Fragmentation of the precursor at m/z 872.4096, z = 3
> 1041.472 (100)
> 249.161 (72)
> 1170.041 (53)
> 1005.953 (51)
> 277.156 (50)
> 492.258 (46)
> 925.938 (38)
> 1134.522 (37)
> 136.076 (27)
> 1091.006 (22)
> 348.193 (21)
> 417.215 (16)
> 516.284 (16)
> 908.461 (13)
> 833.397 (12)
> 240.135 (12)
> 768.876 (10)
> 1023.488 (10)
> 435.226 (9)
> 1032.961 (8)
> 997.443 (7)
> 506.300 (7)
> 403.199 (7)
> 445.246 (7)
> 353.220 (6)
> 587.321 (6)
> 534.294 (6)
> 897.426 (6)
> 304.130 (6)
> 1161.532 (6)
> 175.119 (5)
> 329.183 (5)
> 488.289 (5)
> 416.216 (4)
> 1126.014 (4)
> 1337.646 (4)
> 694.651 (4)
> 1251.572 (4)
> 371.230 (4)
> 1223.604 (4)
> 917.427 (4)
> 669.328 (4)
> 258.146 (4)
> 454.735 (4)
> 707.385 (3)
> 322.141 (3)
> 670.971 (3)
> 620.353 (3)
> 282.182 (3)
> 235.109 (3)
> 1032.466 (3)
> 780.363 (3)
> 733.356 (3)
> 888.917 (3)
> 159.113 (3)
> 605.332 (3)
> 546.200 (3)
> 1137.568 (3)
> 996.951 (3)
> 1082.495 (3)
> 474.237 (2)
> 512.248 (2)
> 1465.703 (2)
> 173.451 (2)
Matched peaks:
ion	m/z
y1 +R	175.119
y4 +PGY	492.258
y5 +K	620.353
y6 +S	707.385
y8 +SN	908.461
y8(2+)	454.735
y9 +D	1023.488
y9(2+)	512.248
y11 +SI	1223.604
y12 +N	1337.646
y12(2+)	669.328
y13 +Q	1465.703
y13(2+)	733.356
y14(2+) +A	768.876
y15(2+) +E	833.397
y16(2+) +Q	897.426
y17(2+) +G	925.938
y18(2+) +C[+57.0215]	1005.953
y19(2+) +A	1041.472
y20(2+) +V	1091.006
y21(2+) +S	1134.522
y22(2+) +A	1170.041
y22(3+)	780.363
y23(2+) +Y	1251.572
b2 +LY	277.156
b3 +A	348.193
b4 +S	435.226
b5 +V	534.294
b6 +A	605.332
y16-NH3(2+)	888.917
y17-NH3(2+)	917.427
y18-H2O(2+)	996.951
y18-NH3(2+)	997.443
y19-H2O(2+)	1032.466
y19-NH3(2+)	1032.961
y20-NH3(2+)	1082.495
y21-NH3(2+)	1126.014
y22-NH3(2+)	1161.532
b4-H2O	417.215
b5-H2O	516.284
b6-H2O	587.321
a2	249.161
a5	506.300
int(YA)	235.109
int(ASV-H2O)	240.135
int(ASV)	258.146
int(YAS-H2O)	304.130
int(YAS)	322.141
int(ASVA)	329.183
Y immonium	136.076
Best match: LYASVAC[+57.0215]GQEAQNSIDSNSKPGYR
Reliability: almost certain, 99%
Mods: carbamidomethylation on C7 | Monoisotopic mass: 2614.2082 Da | Mass error: -0.5 ppm | Intensity explained: 93% | Backbone bonds with an ion: 19 of 23 | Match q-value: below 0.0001 | Order taken from the database: S14-I15, S17-N18, P21-Y23

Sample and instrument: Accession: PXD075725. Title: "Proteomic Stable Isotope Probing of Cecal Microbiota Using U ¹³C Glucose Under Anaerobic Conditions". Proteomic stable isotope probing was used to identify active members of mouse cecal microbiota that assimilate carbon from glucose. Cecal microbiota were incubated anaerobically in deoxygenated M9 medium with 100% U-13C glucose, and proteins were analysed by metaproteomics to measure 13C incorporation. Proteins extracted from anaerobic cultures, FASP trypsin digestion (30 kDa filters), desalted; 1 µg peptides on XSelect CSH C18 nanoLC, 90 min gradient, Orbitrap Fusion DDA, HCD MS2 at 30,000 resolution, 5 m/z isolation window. Recorded for this sample: organism: mouse cecal microbiota; treatment: 100% U-13C glucose labelling; medium: deoxygenated M9 medium with 0.3 g/L sodium thioglycolate; setting: anaerobic incubation. Enzymatic digestion was performed using trypsin. Spectra from Orbitrap Fusion Lumos, fragmentation method HCD.